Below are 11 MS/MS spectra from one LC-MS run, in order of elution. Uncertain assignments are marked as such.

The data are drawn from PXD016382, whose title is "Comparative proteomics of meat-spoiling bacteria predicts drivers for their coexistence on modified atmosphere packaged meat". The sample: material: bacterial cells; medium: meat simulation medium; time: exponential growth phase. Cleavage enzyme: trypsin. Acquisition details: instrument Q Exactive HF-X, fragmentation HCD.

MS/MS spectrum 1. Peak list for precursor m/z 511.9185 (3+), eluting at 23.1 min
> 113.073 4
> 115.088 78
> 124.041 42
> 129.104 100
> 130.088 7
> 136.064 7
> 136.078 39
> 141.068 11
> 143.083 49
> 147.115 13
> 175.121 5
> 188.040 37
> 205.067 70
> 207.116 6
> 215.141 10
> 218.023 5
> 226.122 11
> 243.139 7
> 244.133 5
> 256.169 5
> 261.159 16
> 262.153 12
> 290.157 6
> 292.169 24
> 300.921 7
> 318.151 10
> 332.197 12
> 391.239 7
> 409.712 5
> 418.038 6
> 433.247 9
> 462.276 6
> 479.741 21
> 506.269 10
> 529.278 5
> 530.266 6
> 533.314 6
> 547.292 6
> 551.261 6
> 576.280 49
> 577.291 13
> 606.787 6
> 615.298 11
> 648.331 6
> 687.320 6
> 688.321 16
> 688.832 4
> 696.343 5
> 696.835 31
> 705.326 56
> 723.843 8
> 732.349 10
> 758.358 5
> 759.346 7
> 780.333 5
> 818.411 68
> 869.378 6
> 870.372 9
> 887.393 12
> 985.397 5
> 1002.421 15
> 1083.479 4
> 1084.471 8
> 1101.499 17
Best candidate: AAYKVD[Dehydrated]QNDNTANK [65%]; else AAYKVDQND[Dehydrated]NTANK [25%]
The fragments leave the site open.
Assigned peaks, assuming the first: 115.088 -> a2 | 129.104 -> y1-H2O | 130.088 -> y1-NH3 | 136.078 -> imm(Y) | 143.083 -> b2 | 147.115 -> y1 | 244.133 -> y2-NH3 | 261.159 -> y2 | 332.197 -> y3 | 391.239 -> YKV internal | 433.247 -> y4 | 462.276 -> AYKV internal | 529.278 -> y5-H2O | 530.266 -> y5-NH3 | 533.314 -> b5 | 547.292 -> y5 | 551.261 -> b10++ | 696.343 -> y12++ | 758.358 -> y7-H2O | 759.346 -> y7-NH3 | 887.393 -> y8-NH3 | 1101.499 -> b10

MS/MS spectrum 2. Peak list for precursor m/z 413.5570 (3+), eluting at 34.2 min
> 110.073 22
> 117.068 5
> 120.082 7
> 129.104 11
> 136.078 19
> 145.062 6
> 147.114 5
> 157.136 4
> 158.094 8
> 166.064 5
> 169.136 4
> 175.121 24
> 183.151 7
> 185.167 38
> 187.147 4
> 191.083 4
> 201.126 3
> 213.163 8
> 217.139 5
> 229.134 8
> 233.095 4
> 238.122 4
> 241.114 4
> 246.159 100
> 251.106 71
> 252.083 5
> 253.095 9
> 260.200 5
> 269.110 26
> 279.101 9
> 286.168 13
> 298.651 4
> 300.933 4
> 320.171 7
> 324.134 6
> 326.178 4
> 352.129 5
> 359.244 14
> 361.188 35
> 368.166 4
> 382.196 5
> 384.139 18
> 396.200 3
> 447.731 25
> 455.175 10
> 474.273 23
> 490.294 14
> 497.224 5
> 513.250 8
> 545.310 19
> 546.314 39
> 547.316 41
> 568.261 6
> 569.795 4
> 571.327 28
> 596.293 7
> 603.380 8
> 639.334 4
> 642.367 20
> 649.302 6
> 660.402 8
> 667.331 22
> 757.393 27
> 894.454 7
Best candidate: VIMHDAPIDAR via the M+1 peak [99%]
Modifications: none
Molecular formula: C53H88N16O16S
Assigned peaks: 110.073 -> imm(H) | 158.094 -> y1-NH3 | 175.121 -> y1 | 185.167 -> a2 | 213.163 -> b2 | 229.134 -> y2-NH3 | 241.114 -> MH-CO internal | 246.159 -> y2 | 253.095 -> HD internal | 269.110 -> MH internal | 286.168 -> y5++ | 298.651 -> b5++ | 324.134 -> HDA internal | 361.188 -> y3 | 382.196 -> IMH internal | 384.139 -> MHD internal | 447.731 -> y8++ | 455.175 -> MHDA internal | 474.273 -> y4 | 497.224 -> IMHD internal | 513.250 -> y9++ | 569.795 -> y10++ | 571.327 -> y5 | 596.293 -> b5 | 639.334 -> a6 | 642.367 -> y6 | 667.331 -> b6 | 757.393 -> y7 | 894.454 -> y8

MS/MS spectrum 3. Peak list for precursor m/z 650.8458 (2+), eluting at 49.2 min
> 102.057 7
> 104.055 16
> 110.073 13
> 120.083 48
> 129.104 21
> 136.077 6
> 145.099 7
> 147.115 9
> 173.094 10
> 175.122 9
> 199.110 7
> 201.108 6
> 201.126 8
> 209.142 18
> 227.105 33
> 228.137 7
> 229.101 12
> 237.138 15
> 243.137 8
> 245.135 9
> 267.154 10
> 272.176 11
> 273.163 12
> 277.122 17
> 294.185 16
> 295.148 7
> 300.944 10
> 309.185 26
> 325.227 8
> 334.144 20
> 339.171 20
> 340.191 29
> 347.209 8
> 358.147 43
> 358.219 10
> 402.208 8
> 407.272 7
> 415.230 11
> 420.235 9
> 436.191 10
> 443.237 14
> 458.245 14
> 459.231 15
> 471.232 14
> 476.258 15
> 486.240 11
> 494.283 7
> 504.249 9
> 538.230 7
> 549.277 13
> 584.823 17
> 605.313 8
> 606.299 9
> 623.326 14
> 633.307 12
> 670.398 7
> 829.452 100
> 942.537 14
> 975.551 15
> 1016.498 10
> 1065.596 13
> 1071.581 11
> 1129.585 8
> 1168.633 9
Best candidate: MPELPEVETVR via the M+1 peak [99%]
Modifications: none
Molecular formula: C56H94N14O19S
Assigned peaks: 102.057 -> imm(E) | 104.055 -> imm(M) | 175.122 -> y1 | 201.108 -> a2 | 229.101 -> b2 | 340.191 -> PEL internal | 358.147 -> b3 | 415.230 -> y7++ | 443.237 -> a4 | 471.232 -> b4 | 584.823 -> y10++ | 829.452 -> y7 | 942.537 -> y8 | 1071.581 -> y9 | 1168.633 -> y10

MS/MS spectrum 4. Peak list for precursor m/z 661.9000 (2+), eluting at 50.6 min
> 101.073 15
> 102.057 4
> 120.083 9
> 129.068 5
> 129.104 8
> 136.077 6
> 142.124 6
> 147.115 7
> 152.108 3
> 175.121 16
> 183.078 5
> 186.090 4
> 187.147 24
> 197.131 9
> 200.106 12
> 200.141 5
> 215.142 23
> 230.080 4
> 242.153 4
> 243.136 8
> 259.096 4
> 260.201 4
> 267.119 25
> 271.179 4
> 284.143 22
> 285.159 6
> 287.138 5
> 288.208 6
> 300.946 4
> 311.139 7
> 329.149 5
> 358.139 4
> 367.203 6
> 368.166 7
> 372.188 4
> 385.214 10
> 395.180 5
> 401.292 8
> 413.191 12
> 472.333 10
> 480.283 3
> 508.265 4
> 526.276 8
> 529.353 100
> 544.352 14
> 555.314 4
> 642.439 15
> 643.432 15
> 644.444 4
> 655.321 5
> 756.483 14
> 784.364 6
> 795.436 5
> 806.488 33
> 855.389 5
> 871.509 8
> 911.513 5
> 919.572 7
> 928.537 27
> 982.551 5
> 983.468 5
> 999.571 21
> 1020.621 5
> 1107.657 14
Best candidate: LTSTIYVGQVLK via the M+1 peak [99%]
Modifications: none
Molecular formula: C61H104N14O18
Assigned peaks: 101.073 -> imm(Q) | 129.104 -> y1-H2O | 136.077 -> imm(Y) | 147.115 -> y1 | 187.147 -> a2 | 197.131 -> b2-H2O | 215.142 -> b2 | 260.201 -> y2 | 285.159 -> VGQ internal | 385.214 -> b4-H2O | 544.352 -> y5 | 806.488 -> y7 | 919.572 -> y8 | 1020.621 -> y9 | 1107.657 -> y10

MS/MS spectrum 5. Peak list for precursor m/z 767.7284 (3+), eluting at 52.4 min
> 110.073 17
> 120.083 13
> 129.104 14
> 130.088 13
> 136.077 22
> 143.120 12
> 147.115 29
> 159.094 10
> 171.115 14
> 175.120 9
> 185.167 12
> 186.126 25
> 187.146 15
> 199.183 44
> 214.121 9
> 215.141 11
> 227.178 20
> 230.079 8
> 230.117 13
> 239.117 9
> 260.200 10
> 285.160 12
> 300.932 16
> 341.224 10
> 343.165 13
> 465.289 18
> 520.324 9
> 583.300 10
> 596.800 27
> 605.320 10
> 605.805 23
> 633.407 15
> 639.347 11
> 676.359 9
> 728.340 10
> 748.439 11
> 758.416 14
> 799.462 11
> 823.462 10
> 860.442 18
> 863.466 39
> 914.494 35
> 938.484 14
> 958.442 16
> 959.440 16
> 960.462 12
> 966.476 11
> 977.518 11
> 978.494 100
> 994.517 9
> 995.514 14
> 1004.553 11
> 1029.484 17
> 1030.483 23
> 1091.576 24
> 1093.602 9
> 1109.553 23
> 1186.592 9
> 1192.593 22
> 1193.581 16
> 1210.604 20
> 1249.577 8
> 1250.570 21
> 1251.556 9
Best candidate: no reliable match

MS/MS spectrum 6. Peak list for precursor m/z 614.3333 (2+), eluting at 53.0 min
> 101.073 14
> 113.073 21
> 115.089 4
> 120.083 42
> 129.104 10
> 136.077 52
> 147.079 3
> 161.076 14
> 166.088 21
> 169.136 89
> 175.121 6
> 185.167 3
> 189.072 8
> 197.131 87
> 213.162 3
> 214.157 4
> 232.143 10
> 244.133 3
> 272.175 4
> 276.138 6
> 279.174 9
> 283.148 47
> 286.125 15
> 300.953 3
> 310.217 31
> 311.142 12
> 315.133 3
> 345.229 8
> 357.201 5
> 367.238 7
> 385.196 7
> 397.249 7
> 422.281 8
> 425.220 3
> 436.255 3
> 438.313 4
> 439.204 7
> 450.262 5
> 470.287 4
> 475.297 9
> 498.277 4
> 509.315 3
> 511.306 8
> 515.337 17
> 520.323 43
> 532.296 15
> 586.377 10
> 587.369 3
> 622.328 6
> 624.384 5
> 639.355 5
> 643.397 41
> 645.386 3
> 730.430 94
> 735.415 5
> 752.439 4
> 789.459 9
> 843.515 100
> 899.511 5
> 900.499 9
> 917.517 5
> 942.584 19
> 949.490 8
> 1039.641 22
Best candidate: YFQADKPVIF [65%]
Assigned peaks: 101.073 -> imm(Q) | 120.083 -> imm(F) | 136.077 -> imm(Y) | 166.088 -> y1 | 279.174 -> y2 | 283.148 -> a2 | 310.217 -> PVI internal | 311.142 -> b2 | 315.133 -> QAD internal | 438.313 -> KPVI internal | 439.204 -> b3 | 450.262 -> y8-H2O++ | 475.297 -> y4 | 789.459 -> y7 | 899.511 -> y8-H2O | 900.499 -> y8-NH3 | 917.517 -> y8 | 949.490 -> b8

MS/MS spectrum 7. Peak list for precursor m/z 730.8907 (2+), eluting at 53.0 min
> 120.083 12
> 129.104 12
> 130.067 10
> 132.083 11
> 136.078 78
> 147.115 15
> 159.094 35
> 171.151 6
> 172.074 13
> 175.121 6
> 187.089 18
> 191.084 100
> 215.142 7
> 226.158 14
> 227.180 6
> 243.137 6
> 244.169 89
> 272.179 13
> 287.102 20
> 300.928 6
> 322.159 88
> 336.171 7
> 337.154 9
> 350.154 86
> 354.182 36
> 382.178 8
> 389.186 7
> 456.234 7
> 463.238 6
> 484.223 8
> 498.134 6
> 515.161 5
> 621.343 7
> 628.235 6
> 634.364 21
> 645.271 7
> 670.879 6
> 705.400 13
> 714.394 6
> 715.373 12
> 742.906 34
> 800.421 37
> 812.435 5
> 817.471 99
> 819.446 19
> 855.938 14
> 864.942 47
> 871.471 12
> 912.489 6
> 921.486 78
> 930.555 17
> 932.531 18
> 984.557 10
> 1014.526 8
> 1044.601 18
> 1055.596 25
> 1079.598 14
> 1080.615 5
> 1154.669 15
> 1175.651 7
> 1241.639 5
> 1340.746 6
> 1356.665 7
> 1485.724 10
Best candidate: ND[Dehydrated]GLFLNAPYQVK [30%]
Assigned peaks: 120.083 -> imm(F) | 129.104 -> y1-H2O | 136.078 -> imm(Y) | 147.115 -> y1 | 354.182 -> a4 | 382.178 -> b4 | 634.364 -> y5 | 705.400 -> y6 | 819.446 -> y7 | 932.531 -> y8 | 1079.598 -> y9 | 1175.651 -> y10-NH3

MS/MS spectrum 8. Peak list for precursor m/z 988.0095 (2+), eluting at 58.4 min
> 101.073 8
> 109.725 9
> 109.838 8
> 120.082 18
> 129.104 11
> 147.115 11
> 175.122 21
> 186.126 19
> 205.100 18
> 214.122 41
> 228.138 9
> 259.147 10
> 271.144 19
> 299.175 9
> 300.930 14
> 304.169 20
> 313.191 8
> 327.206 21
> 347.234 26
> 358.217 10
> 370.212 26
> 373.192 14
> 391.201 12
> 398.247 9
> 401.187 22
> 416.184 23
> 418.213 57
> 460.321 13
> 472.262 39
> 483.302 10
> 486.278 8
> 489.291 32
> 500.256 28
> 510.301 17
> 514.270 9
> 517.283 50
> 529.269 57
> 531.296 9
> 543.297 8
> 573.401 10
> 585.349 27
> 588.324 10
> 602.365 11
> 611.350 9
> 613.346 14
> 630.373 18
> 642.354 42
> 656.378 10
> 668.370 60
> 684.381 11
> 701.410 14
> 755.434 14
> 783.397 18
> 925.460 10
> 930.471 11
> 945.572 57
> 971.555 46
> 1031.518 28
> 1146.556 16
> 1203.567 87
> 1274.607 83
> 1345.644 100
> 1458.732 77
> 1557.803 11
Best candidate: FGVNVLAAGDTFN[Deamidated]GTYSLK [99%]
Modifications: deamidation on N13
Molecular formula: C90H135N21O29
Assigned peaks: 120.082 -> imm(F) | 129.104 -> y1-H2O | 147.115 -> y1 | 186.126 -> VN-CO internal | 205.100 -> b2 | 214.122 -> VN internal | 271.144 -> GVN internal | 304.169 -> b3 | 313.191 -> VNV internal | 327.206 -> NVL internal | 347.234 -> y3 | 370.212 -> GVNV internal | 398.247 -> NVLA internal | 401.187 -> b4-NH3 | 418.213 -> b4 | 489.291 -> a5 | 500.256 -> b5-NH3 | 510.301 -> y4 | 517.283 -> b5 | 611.350 -> y5 | 613.346 -> b6-NH3 | 630.373 -> b6 | 668.370 -> y6 | 684.381 -> b7-NH3 | 701.410 -> b7 | 783.397 -> y7 | 930.471 -> y8 | 1031.518 -> y9 | 1146.556 -> y10 | 1203.567 -> y11 | 1274.607 -> y12 | 1345.644 -> y13 | 1458.732 -> y14 | 1557.803 -> y15

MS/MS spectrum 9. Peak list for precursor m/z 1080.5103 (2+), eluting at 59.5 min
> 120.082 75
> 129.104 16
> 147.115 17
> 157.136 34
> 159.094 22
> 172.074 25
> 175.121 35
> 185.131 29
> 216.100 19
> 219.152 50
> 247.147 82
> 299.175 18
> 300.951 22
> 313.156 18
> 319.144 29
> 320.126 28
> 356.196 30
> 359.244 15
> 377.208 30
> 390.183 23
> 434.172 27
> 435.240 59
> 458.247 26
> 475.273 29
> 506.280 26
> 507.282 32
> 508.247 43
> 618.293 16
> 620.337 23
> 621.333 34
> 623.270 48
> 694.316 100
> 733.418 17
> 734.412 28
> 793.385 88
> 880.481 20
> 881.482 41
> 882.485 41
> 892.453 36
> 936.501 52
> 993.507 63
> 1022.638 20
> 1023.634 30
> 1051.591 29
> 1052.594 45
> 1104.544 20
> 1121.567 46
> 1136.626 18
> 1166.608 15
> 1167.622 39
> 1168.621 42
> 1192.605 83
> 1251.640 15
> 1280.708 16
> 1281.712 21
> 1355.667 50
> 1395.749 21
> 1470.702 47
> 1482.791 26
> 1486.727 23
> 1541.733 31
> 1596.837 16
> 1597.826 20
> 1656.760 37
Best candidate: ALNGFDADYAQTVVADMTEK via the M+1 peak [98%]
Modifications: none
Molecular formula: C93H143N23O34S
Assigned peaks: 120.082 -> imm(F) | 129.104 -> y1-H2O | 147.115 -> y1 | 157.136 -> a2 | 172.074 -> NG internal | 185.131 -> b2 | 299.175 -> b3 | 319.144 -> NGF internal | 320.126 -> GFD internal | 356.196 -> b4 | 377.208 -> y3 | 434.172 -> NGFD internal | 508.247 -> y4 | 618.293 -> b6 | 623.270 -> y5 | 694.316 -> y6 | 793.385 -> y7 | 892.453 -> y8 | 993.507 -> y9 | 1104.544 -> y10-NH3 | 1121.567 -> y10 | 1192.605 -> y11 | 1355.667 -> y12 | 1470.702 -> y13 | 1541.733 -> y14 | 1656.760 -> y15

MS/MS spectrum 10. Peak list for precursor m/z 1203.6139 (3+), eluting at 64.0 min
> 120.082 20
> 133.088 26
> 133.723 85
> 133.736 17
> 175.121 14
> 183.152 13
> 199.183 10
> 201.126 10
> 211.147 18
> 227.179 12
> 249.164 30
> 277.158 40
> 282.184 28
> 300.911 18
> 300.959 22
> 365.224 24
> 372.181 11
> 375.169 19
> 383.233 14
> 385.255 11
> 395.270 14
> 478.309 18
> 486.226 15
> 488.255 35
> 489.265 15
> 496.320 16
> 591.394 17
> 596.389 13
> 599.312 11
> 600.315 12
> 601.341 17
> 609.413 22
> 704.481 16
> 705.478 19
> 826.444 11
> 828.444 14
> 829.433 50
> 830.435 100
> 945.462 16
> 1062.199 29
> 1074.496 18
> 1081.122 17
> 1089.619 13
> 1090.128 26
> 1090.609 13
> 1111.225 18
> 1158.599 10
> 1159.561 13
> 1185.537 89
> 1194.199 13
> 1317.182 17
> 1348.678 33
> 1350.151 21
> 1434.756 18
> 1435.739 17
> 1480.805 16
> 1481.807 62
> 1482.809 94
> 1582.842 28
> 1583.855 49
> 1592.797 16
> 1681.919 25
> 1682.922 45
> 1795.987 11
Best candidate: unidentified

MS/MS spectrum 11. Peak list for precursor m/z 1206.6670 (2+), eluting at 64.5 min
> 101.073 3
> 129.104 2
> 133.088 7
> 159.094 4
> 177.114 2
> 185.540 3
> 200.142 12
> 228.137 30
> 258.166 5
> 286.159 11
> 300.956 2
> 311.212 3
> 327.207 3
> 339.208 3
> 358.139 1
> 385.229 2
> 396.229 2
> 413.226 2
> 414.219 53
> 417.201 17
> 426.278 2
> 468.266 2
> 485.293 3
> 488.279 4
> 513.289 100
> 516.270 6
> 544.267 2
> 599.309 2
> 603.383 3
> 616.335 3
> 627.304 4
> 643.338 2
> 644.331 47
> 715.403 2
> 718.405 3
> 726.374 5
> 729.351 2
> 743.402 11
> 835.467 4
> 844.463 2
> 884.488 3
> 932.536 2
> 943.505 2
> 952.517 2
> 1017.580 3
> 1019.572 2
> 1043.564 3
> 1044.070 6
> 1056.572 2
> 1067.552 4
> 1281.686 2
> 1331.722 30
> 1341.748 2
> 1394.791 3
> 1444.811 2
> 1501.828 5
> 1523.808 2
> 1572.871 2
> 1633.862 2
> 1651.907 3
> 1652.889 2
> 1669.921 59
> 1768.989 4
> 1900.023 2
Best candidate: [Carbamidomethyl]-AVWVMVPAGIPTNSTIDTLIEK [75%]
Assigned peaks: 101.073 -> a1 | 129.104 -> y1-H2O | 159.094 -> imm(W) | 200.142 -> a2 | 228.137 -> b2 | 286.159 -> VW internal | 339.208 -> PAGI internal | 385.229 -> VWV internal | 414.219 -> b3 | 417.201 -> WVM internal | 485.293 -> a4 | 513.289 -> b4 | 516.270 -> VWVM internal | 603.383 -> y5 | 616.335 -> a5 | 644.331 -> b5 | 715.403 -> a6 | 718.405 -> y6 | 743.402 -> b6 | 835.467 -> y16++ | 932.536 -> y8 | 1019.572 -> y9 | 1331.722 -> y12 | 1444.811 -> y13 | 1501.828 -> y14 | 1572.871 -> y15 | 1651.907 -> y16-H2O | 1652.889 -> y16-NH3 | 1669.921 -> y16 | 1768.989 -> y17 | 1900.023 -> y18